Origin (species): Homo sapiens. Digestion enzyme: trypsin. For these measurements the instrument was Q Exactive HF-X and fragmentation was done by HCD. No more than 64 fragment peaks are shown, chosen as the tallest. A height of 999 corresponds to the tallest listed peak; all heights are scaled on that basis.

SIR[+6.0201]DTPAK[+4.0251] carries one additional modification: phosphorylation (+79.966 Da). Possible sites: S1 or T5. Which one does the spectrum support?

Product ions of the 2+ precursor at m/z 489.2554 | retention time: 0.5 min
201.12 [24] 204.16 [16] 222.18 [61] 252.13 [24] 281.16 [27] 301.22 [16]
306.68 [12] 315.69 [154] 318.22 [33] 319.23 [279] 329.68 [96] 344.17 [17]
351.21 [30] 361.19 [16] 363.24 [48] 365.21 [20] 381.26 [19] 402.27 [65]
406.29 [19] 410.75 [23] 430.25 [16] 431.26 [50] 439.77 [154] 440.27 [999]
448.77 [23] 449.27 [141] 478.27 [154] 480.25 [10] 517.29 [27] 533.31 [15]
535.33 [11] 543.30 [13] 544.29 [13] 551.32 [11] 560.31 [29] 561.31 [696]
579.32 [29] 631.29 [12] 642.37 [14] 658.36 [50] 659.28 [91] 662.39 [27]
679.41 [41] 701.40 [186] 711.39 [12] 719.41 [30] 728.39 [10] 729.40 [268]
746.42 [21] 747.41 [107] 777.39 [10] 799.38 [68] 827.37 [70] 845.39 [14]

The modification resides on T5; written in full, SIR[+6.0201]DT[+79.9663]PAK[+4.0251]. Localization to T5 is in line with b2 at 201.12, b3 at 363.24 and b4 at 478.27; localization to S1 is not.

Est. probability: 0.99
Assignments: b2 201.12 | y2-H2O 204.16 | y2 222.18 | b5-H3PO4++ 281.16 | y3-H2O 301.22 | y3 319.23 | b6-H3PO4++ 329.68 | b3 363.24 | b7-H3PO4++ 365.21 | y4-H3PO4 402.27 | p-H3PO4++ 440.27 | b4 478.27 | p-H2O++ 480.25 | y5-H3PO4 517.29 | b5-H3PO4 561.31 | a5 631.29 | b6-H3PO4 658.36 | b5 659.28 | y6-H3PO4 679.41 | b7-H3PO4 729.40 | y6 777.39 | a7 799.38 | b7 827.37